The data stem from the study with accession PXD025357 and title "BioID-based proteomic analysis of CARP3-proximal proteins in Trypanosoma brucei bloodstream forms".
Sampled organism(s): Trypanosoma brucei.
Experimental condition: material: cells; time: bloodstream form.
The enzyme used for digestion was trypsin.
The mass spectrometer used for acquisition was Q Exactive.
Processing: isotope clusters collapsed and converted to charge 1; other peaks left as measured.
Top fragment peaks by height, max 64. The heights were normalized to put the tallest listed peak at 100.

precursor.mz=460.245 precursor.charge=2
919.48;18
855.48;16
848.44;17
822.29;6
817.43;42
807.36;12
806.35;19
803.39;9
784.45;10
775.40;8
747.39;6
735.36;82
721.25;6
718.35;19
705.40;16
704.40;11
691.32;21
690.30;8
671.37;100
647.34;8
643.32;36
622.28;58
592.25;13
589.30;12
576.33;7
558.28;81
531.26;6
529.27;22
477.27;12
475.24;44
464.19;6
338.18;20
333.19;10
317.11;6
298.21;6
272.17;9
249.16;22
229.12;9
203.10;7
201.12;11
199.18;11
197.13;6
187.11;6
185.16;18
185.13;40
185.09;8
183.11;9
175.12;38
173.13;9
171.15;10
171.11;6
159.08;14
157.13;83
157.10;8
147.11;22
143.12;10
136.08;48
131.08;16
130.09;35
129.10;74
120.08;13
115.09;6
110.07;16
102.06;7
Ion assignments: 110.07 -> Imm-H; 136.08 -> Imm-Y; 157.13 -> a2; 175.12 -> y1; 185.13 -> b2; 298.21 -> b3; 338.18 -> y2; 475.24 -> y3; 558.28 -> y4-CH4SO; 622.28 -> y4; 671.37 -> y5-CH4SO; 735.36 -> y5; 784.45 -> y6-CH4SO; 848.44 -> y6; 919.48 -> parent
First choice: ALIM(ox)HYR
Assignment confidence: 99%
Also possible: -
Modified residues: oxidation on M4
Monoisotopic mass: 918.4746 Da
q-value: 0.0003
Neutral mass: 918.475 Da
Residues whose order the peaks leave open: none